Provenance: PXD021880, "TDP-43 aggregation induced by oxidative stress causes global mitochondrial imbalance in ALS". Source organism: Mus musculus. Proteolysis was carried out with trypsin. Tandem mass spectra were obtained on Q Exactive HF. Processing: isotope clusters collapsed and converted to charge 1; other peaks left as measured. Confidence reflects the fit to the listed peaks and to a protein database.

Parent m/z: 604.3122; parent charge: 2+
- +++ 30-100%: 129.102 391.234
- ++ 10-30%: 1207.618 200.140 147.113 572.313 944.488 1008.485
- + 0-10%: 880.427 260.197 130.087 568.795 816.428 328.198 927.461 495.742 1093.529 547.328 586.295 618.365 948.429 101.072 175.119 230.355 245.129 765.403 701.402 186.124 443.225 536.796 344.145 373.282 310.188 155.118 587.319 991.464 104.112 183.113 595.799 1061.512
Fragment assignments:
101.072 → immonium Q
129.102 → y1-H2O
130.087 → y1-NH3
147.113 → y1
183.113 → b2-NH3
200.140 → b2
260.197 → y2
310.188 → b3-H2O
328.198 → b3
373.282 → y3
443.225 → b4
495.742 → y8-H2O 2+
536.796 → y9-CH4SO 2+
547.328 → y4
568.795 → y9 2+
572.313 → parent-CH4SO 2+
595.799 → parent-NH3 2+
618.365 → y5
701.402 → y6-CH4SO
765.403 → y6
816.428 → y7-CH4SO
880.427 → y7
944.488 → y8-CH4SO
948.429 → b8
991.464 → y8-NH3
1008.485 → y8
1061.512 → b9
1207.618 → parent
Best hit: AKQDM[+15.9949]AC[+71.0371]LLK
ID confidence: highly likely, 90%
Also possible: none
Molecular formula: C50H90N14O16S2
Monoisotopic mass: 1206.6101 Da
Error: -0.2 ppm
Matched intensity: 79%
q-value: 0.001